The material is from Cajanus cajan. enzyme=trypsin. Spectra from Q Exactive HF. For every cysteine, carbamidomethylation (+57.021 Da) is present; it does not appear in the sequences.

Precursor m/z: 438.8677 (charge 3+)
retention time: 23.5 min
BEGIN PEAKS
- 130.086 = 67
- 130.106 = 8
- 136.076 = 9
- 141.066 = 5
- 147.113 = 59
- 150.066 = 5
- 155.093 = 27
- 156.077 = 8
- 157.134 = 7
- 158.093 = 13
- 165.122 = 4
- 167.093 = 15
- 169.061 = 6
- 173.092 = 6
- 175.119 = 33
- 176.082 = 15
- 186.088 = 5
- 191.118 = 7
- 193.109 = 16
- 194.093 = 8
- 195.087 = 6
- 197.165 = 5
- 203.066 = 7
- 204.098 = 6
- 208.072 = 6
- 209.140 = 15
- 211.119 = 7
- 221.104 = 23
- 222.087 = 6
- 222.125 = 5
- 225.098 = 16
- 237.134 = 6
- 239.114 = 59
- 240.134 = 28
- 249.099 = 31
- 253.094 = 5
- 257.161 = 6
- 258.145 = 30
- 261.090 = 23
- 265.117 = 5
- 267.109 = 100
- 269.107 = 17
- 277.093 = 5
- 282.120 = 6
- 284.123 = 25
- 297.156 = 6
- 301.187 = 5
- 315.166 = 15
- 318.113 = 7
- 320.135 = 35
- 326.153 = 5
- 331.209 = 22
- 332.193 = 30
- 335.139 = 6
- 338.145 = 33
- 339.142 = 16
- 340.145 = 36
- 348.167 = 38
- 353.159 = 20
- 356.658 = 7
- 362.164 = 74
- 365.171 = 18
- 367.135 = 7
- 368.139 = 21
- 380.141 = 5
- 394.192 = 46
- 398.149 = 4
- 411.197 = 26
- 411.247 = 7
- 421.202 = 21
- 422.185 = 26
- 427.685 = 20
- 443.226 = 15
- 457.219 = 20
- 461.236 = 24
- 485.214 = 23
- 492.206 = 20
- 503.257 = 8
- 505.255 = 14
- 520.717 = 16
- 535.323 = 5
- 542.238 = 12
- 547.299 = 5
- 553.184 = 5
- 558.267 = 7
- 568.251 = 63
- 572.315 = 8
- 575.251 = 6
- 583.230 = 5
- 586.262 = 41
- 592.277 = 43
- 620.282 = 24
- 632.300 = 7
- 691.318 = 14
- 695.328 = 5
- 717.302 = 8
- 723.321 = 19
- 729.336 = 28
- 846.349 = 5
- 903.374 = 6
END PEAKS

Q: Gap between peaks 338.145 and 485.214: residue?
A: The peaks are 147.069 apart, matching phenylalanine (F) with residue mass 147.068.

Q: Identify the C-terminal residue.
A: Lysine [K].

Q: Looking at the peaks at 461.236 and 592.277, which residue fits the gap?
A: The gap is 131.041, which matches methionine (M), residue mass 131.040.

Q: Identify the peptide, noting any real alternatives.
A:
#1 HEAFTHMEGQK - 99%

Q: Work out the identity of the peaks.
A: 147.113 (y(1)) | 332.193 (y(3)) | 461.236 (y(4)) | 592.277 (y(5)) | 729.336 (y(6)) | 365.171 (y(6)^2) | 267.109 (b(2)) | 338.145 (b(3)) | 485.214 (b(4)) | 586.262 (b(5)) | 723.321 (b(6)) | 362.164 (b(6)^2) | 427.685 (b(7)^2) | 492.206 (b(8)^2) | 520.717 (b(9)^2) | 130.086 (y(1)-NH3) | 257.161 (y(2)-H2O) | 258.145 (y(2)-NH3) | 315.166 (y(3)-NH3) | 443.226 (y(4)-H2O) | 575.251 (y(5)-NH3) | 356.658 (y(6)-NH3^2) | 249.099 (b(2)-H2O) | 320.135 (b(3)-H2O) | 568.251 (b(5)-H2O) | 353.159 (b(6)-H2O^2) | 239.114 (a(2)) | 457.219 (a(4)) | 558.267 (a(5)) | 695.328 (a(6)) | 158.093 (internal GQ-CO) | 186.088 (internal GQ) | 261.090 (internal ME) | 269.107 (internal HM) | 318.113 (internal MEG) | 380.141 (internal HME-H2O) | 398.149 (internal HME)

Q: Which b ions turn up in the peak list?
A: b2, b3, b4, b5, b6, b7, b8 and b9.